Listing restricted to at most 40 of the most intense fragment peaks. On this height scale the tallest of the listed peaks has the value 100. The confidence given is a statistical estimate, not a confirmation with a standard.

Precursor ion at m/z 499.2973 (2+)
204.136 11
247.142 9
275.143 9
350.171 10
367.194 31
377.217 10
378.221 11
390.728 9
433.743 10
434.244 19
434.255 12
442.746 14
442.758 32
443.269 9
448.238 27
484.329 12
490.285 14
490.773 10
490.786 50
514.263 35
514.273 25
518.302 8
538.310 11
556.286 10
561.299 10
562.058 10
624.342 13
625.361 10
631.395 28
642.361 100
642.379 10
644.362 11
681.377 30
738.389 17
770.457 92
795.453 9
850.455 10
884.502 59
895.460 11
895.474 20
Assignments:
  204.136 y(2) +GK
  367.194 y(3) +Y
  514.263 y(4) +F
  642.361 y(5) +K
  770.457 y(6) +K
  884.502 y(7) +N
  442.758 y(7)^2+
  484.329 b(4)
  631.395 b(5) +F
  350.171 y(3)-17
  377.217 y(6)-17^2+
  434.244 y(7)-17^2+
  490.285 prec-18^2+
  490.786 prec-17^2+
Match: LNKKFYGK, 0.99
Calculated mass: 996.5757 Da; Precursor error: +4.4 ppm; Bond coverage: 6 of 7; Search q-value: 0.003; Measured neutral mass: 996.580 Da

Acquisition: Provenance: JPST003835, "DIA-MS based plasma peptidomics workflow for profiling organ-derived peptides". Biological source: Mus musculus. Experimental condition: material: liver; extract: endogenous peptide extract. These are peptides measured without any protease digest. The instrument used was timsTOF HT.